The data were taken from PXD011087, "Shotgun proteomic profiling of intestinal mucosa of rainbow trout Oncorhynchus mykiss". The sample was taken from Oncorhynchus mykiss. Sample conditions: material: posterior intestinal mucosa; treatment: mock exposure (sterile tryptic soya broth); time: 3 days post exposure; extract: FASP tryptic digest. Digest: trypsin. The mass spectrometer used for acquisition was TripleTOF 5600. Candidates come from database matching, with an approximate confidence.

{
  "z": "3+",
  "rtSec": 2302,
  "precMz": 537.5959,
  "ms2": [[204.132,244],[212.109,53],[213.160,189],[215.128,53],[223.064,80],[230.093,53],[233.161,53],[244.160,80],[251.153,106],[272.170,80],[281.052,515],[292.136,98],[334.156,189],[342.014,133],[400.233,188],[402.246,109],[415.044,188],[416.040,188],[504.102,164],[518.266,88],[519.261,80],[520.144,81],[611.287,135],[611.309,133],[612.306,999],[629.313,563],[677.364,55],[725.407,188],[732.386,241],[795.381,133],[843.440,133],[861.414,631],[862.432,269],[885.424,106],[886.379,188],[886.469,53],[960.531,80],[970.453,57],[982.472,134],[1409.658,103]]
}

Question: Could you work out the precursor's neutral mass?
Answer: First m/z − 1.00728, then × 3: 1609.766 Da.

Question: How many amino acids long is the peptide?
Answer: 13 amino acid residues.

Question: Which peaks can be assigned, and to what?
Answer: 272.17 is y2 +PR; 400.23 is y3 +Q; 612.31 is y5 +PD; 725.41 is y6 +L; 885.42 is y7 +C(cam); 982.47 is y8 +P; 251.15 is b2 +HI; 629.31 is b5 +YSQ; 886.38 is b7 +PC(cam); 611.29 is b5-H2O

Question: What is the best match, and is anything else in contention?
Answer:
1) HIYSQPC(cam)LPDQPR (0.99)

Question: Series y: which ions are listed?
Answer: y2, y3, y5, y6, y7 and y8.

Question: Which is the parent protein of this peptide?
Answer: von Willebrand factor A domain-containing protein 5A-like (A0A8C7U868), residues 377 to 389 (other genes whose proteins hold it: 13).

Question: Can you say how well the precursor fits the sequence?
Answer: Referenced to the computed m/z of 537.5963, the error is -0.8 ppm.